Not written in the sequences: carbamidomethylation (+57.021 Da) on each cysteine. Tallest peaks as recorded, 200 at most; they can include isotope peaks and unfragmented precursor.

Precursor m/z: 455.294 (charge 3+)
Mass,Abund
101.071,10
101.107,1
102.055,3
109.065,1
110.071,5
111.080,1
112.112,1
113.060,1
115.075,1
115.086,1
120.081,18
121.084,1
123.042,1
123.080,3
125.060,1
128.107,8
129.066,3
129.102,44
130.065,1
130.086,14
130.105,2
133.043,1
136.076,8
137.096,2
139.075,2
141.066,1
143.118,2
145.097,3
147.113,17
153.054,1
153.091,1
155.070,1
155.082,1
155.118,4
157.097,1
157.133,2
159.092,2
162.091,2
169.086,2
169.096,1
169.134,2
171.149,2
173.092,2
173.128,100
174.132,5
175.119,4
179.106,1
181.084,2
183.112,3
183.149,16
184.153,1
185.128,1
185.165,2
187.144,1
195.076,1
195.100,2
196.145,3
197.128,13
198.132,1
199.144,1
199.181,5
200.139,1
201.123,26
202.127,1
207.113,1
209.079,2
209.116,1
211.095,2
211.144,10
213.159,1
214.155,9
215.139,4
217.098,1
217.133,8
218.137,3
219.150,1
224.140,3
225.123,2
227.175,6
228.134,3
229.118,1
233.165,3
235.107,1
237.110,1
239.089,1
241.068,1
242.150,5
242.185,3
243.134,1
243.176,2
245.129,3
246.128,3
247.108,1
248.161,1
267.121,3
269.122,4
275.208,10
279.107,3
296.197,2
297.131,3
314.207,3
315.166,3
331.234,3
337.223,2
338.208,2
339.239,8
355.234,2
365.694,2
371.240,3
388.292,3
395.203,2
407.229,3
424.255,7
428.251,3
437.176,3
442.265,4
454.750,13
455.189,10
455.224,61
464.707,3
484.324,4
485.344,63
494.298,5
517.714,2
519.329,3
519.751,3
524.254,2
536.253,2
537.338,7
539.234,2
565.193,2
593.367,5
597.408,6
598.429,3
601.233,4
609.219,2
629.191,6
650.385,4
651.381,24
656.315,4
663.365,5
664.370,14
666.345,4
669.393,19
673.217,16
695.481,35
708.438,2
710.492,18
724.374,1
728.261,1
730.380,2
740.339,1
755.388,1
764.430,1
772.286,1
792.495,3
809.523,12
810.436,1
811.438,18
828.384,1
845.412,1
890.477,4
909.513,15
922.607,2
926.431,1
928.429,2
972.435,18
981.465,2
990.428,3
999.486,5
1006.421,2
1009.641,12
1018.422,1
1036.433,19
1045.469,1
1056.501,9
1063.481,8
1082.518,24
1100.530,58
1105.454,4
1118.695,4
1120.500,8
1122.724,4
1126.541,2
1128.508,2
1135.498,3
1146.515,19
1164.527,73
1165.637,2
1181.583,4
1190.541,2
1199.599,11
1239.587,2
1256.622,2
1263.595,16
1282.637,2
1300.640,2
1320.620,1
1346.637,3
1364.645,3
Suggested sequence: QIISLNPLPLKK
How sure: very strong, 99%
Other candidates: n/a
Formula: C64H114N16O16; Cleavages seen: 10 of 11; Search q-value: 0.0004; Measured neutral mass: 1362.860 Da; Residues the ladder does not order: Q1-I2
What each peak is:
147.113  y1
275.208  y2
388.292  y3
485.344  y4
243.176  y4^2
598.429  y5
695.481  y6
809.523  y7
922.607  y8
1009.641  y9
1122.724  y10
242.150  b2
355.234  b3
442.265  b4
669.393  b6
129.102  y1-18
130.086  y1-17
792.495  y7-17
224.140  b2-18
225.123  b2-17
337.223  b3-18
338.208  b3-17
424.255  b4-18
537.338  b5-18
651.381  b6-18
101.071  a1
214.155  a2
296.197  internal IIS-18
314.207  internal IIS
315.166  internal SLN
339.239  internal PLK
428.251  internal ISLN
101.107  imm. K
130.105  y1-18 13C

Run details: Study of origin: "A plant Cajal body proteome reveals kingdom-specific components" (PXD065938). Sample from Nicotiana benthamiana. Recorded for this sample: material: leaf nuclear fractions and isolated Cajal bodies; extract: fluorescence-activated sorted nuclei and particles, crosslink reversed; method: label-free, Orbitrap Exploris 480, top20 HCD; pooled peak list. The enzyme used for digestion was trypsin. Processing: isotope clusters collapsed and converted to charge 1; other peaks left as measured.